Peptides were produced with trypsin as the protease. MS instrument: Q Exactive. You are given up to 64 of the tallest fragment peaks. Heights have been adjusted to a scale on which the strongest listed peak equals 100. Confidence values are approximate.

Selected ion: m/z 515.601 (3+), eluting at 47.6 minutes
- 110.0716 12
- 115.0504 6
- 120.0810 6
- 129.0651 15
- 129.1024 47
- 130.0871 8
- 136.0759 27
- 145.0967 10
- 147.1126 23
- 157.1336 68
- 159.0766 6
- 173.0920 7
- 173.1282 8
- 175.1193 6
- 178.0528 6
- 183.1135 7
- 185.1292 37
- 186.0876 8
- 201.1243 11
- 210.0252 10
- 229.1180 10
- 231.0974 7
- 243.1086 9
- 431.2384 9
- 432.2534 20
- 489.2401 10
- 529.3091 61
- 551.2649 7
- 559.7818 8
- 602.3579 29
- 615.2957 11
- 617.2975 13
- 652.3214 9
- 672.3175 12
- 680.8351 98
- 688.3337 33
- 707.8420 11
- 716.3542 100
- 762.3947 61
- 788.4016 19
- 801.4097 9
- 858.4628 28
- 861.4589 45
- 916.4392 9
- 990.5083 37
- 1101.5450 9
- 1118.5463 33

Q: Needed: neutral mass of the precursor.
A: M = (m/z − 1.00728) × 3 = 1543.781 Da.

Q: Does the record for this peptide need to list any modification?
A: Yes, list carbamidomethylation on C9.

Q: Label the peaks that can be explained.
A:
716.3542  y13^2+
680.8351  y12^2+
157.1336  a2
762.3947  y6
129.1024  y1-18
861.4589  y7
990.5083  y8
185.1292  b2
1118.5463  y9
602.3579  y5
147.1126  y1
432.2534  y3
129.0651  internal AG
672.3175  y12-17^2+
615.2957  y10-17^2+
707.8420  y13-17^2+
201.1243  internal EV-28
229.1180  internal EV
431.2384  y7^2+
1101.5450  y9-17
652.3214  y11^2+
243.1086  internal GGQ
559.7818  y9^2+
186.0876  internal GQ
130.0871  y1-17
551.2649  y9-17^2+
115.0504  internal GG

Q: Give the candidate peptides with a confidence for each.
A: IAGGQQEVC(cam)GIREK
Probability: 99%
Not ruled out: none in contention